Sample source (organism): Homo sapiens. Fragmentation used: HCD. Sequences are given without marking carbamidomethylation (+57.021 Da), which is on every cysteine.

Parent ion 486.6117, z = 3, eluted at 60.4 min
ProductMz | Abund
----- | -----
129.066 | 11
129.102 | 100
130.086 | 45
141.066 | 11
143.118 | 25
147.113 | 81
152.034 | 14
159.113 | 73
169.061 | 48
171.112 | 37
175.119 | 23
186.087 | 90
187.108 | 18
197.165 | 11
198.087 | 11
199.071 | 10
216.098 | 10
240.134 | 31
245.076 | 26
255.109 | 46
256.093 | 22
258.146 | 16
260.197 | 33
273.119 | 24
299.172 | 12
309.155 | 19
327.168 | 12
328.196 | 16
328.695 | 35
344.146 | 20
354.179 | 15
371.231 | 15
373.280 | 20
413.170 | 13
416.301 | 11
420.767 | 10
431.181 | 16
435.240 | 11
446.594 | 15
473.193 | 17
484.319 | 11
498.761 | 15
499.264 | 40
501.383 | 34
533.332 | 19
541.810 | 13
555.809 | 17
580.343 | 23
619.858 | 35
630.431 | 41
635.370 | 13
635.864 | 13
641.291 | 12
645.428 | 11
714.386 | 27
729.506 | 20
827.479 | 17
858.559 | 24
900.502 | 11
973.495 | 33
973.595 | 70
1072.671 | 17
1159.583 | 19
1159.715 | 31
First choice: IGQSVDEVEKLIK [99%]
Molecular formula: C64H112N16O22; Mass error: -0.3 ppm; Explained intensity: 22%; Bond coverage: 5 of 12; Neutral mass: 1456.813 Da; Residues whose order the peaks leave open: I1-G2, S4-K10
Marked peaks: 129.102 y1-H2O | 130.086 y1-NH3 | 143.118 a2 | 147.113 y1 | 171.112 b2 | 260.197 y2 | 299.172 b3 | 373.280 y3 | 420.767 y7-H2O(2+)